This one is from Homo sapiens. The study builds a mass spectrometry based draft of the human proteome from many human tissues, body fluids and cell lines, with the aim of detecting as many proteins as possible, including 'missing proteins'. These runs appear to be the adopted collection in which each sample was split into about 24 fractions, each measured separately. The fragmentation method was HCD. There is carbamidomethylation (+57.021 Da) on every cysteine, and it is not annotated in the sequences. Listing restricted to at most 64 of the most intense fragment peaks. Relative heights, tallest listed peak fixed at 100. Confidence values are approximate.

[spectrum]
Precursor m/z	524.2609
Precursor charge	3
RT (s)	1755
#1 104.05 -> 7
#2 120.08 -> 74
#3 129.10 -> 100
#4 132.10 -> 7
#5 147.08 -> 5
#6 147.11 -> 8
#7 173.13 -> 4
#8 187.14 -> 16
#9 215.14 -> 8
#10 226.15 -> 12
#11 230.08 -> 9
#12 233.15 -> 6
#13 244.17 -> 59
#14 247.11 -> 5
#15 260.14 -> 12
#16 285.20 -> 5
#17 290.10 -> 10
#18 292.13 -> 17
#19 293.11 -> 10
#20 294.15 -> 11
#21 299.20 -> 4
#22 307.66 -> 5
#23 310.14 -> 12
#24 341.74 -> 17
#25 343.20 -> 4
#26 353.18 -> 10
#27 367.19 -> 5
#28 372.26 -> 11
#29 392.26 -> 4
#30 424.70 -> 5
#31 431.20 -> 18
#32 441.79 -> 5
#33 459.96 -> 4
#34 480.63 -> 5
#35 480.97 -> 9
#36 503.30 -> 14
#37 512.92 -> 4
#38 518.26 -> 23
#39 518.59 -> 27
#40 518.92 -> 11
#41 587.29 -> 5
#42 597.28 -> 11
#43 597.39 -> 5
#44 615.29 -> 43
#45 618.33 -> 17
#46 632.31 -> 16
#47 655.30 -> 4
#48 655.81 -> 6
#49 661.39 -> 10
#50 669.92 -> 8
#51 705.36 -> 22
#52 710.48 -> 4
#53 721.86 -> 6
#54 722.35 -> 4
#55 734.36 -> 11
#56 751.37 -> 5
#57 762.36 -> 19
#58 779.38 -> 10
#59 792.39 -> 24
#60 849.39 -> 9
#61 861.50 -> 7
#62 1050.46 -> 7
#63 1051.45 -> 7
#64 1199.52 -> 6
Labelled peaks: y1+ 147.11, y2+ 244.17, y3+ 372.26, y4+ 503.30, y5+ 618.33, y6+ 705.36, y6++ 353.18, y7+ 792.39, y12++ 721.86, b2+ 292.13, b5+ 632.31, b6+ 779.38, b10+ 1199.52, y1-H2O+ 129.10, y2-H2O+ 226.15, b3-NH3+ 431.20, b5-NH3+ 615.29, b5-H2O++ 307.66, b6-NH3+ 762.36, b7-NH3+ 849.39, b7-H2O++ 424.70, b9-H2O+ 1050.46, b9-NH3+ 1051.45, b11-H2O++ 655.30, precursor-H2O+++ 518.26, precursor-NH3+++ 518.59, internal MK 260.14, internal SSD 290.10, imm(M) 104.05, imm(F) 120.08
Candidate sequences:
* QYRPSFSSDMKPK, probability 99%
Theoretical neutral mass: 1569.7610 Da
Backbone bonds with an ion: 10 of 12
Observed mass: 1569.761 Da